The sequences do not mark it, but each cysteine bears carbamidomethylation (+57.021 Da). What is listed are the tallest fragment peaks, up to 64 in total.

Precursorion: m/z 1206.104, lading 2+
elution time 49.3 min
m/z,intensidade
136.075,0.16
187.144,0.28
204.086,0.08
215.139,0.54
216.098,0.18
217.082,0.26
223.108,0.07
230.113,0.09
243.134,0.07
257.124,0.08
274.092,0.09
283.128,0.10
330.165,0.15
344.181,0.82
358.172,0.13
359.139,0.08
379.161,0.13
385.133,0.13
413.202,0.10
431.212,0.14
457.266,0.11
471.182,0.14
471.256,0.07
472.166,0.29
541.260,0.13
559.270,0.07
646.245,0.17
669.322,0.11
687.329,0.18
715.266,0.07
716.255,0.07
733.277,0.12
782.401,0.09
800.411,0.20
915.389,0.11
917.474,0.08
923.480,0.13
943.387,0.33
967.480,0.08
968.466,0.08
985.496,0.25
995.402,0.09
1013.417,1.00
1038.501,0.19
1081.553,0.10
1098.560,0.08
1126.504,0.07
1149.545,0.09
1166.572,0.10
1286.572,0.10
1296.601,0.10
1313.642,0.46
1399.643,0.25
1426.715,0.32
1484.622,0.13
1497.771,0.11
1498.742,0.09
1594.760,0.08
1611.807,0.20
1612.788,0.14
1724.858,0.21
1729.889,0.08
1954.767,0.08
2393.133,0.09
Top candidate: SELTQQLNALFQDKLGEVNTY
Confidence in the match: 0.99
PTMs: none
Molecular formula: C106H167N27O37
Calculated mass: 2410.2016 Da
Bond coverage: 14 of 20
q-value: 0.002
Protein: Apolipoprotein A-IV (APOA4, P06727)
Protein positions: 52-72
Taxon: Homo sapiens
Precursor neutral mass: 2410.193 Da
Order taken from the database: S1-E2, K14-L15, G16-N19, T20-Y21
Interpreted peaks:
136.075 Y immonium
187.144 int. LT-CO
215.139 int. LT
216.098 int. NT
217.082 b2
230.113 int. TQ
243.134 int. EL
257.124 int. QQ
283.128 y2
330.165 b3
344.181 int. ELT
358.172 int. TQQ
379.161 y3-H2O
413.202 b4-H2O
431.212 b4
471.256 int. LTQQ
541.260 b5-H2O
559.270 b5
669.322 b6-H2O
687.329 b6
782.401 b7-H2O
800.411 b7
923.480 y8
967.480 b9-H2O
968.466 b9-NH3
985.496 b9
1038.501 y9
1081.553 b10-NH3
1098.560 b10
1149.545 y10-NH3
1166.572 y10
1296.601 y11-NH3
1313.642 y11
1426.715 y12
1497.771 y13
1594.760 y14-NH3
1611.807 y14
1724.858 y15
1729.889 b15

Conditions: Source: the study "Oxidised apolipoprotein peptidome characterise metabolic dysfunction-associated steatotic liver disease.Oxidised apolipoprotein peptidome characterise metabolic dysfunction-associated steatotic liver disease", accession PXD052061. Organism(s): Homo sapiens. Sample details: material: serum. The analysis was done without digesting the sample with a protease. Analysis was carried out on Q Exactive.